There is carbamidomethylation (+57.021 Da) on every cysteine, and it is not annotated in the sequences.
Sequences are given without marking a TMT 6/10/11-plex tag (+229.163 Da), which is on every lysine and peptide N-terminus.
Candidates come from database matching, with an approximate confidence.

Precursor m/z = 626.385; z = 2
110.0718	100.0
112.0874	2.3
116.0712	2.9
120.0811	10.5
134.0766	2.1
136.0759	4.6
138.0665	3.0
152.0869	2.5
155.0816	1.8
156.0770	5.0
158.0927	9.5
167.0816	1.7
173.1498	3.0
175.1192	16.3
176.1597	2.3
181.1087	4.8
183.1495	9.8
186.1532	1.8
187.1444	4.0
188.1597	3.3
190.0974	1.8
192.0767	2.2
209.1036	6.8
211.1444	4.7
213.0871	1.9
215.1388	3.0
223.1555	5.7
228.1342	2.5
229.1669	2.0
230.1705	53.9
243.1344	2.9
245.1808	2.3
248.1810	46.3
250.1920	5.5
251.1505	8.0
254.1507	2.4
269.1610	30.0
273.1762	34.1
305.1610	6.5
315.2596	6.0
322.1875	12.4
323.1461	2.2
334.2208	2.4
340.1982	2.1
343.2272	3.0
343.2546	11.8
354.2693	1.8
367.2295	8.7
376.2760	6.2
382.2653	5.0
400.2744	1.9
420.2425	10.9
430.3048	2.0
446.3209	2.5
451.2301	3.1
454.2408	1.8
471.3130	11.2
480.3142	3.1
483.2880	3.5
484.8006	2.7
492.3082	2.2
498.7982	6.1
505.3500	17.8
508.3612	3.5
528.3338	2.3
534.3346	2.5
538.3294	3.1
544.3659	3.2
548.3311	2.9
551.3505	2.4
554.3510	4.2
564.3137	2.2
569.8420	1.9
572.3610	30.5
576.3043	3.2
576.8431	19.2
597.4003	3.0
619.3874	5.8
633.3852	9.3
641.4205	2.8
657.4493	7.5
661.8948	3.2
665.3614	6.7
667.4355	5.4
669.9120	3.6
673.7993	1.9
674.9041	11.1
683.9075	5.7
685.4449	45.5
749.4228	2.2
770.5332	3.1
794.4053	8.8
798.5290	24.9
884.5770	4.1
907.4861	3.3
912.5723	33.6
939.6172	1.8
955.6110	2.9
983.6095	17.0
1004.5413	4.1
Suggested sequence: IQTLINAHL, probability 0.99
Modifications: only the fixed ones | Molecular formula: C54[13C]4H99N14[15N]O15 | Calculated mass: 1250.7550 Da | Explained intensity: 50% | Backbone bonds with an ion: 7 of 8 | Observed mass: 1250.755 Da
Annotated peaks: Imm-H = 110.0718, tag ion = 230.1705, b4 = 685.4449, b6 = 912.5723, b3 = 572.3610, y2 = 269.1610, b5 = 798.5290, b7 = 983.6095, y3-H2O = 322.1875, b1 = 343.2546, b2 = 471.3130, y2-H2O = 251.1505, a4 = 657.4493, a1 = 315.2596, b4-H2O = 667.4355, b3-H2O = 554.3510, a6 = 884.5770, a3 = 544.3659, a5 = 770.5332, a7 = 955.6110, int. NAH = 323.1461, y3 = 340.1982, y4 = 454.2408

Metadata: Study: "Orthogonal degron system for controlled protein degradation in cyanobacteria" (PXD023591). The specimen is from Synechococcus elongatus PCC 7942 = FACHB-805. Recorded for this sample: strain: PCC 7942; method: TMT labelling, nanoLC-MS/MS Q Exactive HF-X, HCD DDA; mixed conditions: uninduced, 2 h induced, 4 h induced degron system (3 replicates each). The proteins underwent trypsin digestion.